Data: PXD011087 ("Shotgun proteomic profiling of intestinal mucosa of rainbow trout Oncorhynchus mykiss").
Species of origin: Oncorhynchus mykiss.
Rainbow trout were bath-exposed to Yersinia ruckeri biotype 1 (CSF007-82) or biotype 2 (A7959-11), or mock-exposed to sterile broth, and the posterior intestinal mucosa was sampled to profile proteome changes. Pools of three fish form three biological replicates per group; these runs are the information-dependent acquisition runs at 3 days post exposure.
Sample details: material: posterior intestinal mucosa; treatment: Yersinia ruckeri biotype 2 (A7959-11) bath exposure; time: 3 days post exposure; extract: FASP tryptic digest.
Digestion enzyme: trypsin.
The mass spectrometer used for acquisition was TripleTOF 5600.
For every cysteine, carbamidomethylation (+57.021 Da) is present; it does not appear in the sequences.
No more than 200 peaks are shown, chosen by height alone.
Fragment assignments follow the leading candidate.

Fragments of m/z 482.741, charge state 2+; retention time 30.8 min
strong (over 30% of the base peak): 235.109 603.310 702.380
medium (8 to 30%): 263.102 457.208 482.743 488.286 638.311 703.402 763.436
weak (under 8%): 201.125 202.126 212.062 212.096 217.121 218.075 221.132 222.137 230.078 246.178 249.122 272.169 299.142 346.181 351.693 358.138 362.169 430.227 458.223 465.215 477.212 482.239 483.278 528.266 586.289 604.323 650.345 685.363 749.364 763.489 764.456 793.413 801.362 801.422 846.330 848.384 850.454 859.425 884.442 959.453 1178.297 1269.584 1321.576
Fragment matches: 246.18 = y2, 488.29 = y4, 603.31 = y5, 702.38 = y6, 351.69 = y6^2, 263.10 = b2, 362.17 = b3, 586.29 = y5-17, 235.11 = a2, 482.74 = precursor^2, 230.08 = int DN, 358.14 = int DNQ
Candidate: DFVDNQVK
Posterior probability: 95%
Not ruled out: none
Mods: none
Chemical formula: C42H65N11O15
Calculated mass: 963.4662 Da
Backbone bonds with an ion: 4 of 7
Precursor neutral mass: 963.467 Da